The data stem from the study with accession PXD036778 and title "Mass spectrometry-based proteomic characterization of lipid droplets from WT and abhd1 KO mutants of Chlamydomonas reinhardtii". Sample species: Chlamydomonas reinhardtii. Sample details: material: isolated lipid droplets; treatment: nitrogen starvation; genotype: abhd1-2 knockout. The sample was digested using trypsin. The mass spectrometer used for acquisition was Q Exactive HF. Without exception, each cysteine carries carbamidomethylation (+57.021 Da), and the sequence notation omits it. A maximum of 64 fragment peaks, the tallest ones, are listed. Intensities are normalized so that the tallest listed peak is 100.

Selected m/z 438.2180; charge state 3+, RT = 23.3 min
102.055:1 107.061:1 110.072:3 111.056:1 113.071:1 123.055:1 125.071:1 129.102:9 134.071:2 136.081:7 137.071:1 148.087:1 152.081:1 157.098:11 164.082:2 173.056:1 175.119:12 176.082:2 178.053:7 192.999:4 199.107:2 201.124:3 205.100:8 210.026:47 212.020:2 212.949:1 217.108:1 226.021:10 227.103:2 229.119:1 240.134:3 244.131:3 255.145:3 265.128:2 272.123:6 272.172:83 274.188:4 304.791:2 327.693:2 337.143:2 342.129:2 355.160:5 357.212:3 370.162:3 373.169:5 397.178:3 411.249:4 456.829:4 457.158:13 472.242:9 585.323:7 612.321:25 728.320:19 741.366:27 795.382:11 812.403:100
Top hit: VEKDIPEDDPR
Probability: 99%
Competing matches: -
Elemental formula: C55H89N15O22
Matched intensity: 34%
Backbone bonds with an ion: 6 of 10
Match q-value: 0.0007
Stretches of unproven order: V1-E2, P6-D9
Annotated peaks: imm(E) 102.055; y1 175.119; a2 201.124; b2 229.119; y2-NH3 255.145; y2 272.172; internal PED 342.129; internal EKD-H2O 355.160; b3 357.212; internal EKD 373.169; internal PEDD 457.158; b4 472.242; b5 585.323; y6 728.320
Further peaks fit a co-eluting peptide: TMDGVAENSHVR (3+, m/z 439.21): y2 274.188; y3 411.249; y5 612.321; y6 741.366; y7 812.403